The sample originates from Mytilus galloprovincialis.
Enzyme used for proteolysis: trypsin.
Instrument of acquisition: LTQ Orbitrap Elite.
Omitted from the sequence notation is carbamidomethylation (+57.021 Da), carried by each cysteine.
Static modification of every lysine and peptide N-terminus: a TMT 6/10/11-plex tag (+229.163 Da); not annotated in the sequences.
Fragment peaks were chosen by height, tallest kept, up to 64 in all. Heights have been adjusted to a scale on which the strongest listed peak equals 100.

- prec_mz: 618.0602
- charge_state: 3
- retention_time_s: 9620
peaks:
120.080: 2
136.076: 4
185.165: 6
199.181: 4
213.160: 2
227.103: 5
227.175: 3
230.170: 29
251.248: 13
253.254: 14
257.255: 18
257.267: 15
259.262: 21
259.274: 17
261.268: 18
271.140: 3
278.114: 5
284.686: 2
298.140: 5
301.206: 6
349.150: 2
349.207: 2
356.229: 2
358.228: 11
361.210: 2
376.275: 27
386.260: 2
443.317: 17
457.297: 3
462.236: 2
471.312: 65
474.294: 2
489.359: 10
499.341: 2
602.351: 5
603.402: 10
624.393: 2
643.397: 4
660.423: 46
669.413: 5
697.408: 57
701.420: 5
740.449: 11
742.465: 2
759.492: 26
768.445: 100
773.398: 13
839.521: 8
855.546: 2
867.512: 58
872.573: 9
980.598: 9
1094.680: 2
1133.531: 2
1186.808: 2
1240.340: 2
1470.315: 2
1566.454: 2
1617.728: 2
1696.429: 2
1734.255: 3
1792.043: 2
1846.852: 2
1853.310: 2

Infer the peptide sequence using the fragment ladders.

Precursor neutral mass is 1851.159 Da (m/z 618.0602, charge state 3+).

From the C-terminus, the y series, with water plus one proton (19.018) as its origin:
y1 376.275: +357.257 = K(+229.16)
y2 489.359: +113.084 = L/I
y3 603.402: +114.043 = N
y4 660.423: +57.021 = G
y5 759.492: +99.069 = V
y6 872.573: +113.081 = L/I
MH+ exceeds the last y ion by 979.59, corresponding to a stretch that the mass alone does not identify

The b-ion series, read from the N-terminus, with a start of 1.007 (one proton):
b1 301.206: +300.199 = A with the terminal +229.16
b2 358.228: +57.022 = G
b3 471.312: +113.084 = L/I
b5 697.408: +226.096 = a gap that may be E + P (this step gives no order)
b6 768.445: +71.037 = A
b7 867.512: +99.067 = V
b8 980.598: +113.086 = L/I

That gives AGL<gap 226.096>AVLLVGNLK; these steps do not settle the rest. Read L as L or I.

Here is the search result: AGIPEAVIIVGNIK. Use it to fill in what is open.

- PE: calculated 226.095, observed 226.096
The whole peptide comes to 1851.160 Da, against 1851.159 measured.

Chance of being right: 0.99
Identified fragments: int VI-CO 185.17, int II-CO 199.18, int VI 213.16, int PE 227.10, int II 227.18, whole tag 230.17, int VGN 271.14, int PEA 298.14, b1 301.21, b2 358.23, y1 376.28, a3 443.32, b3 471.31, y2 489.36, y3 603.40, y4-NH3 643.40, y4 660.42, a5 669.41, b5 697.41, a6 740.45, y5-NH3 742.47, y5 759.49, b6 768.45, a7 839.52, y6-NH3 855.55, b7 867.51, y6 872.57, b8 980.60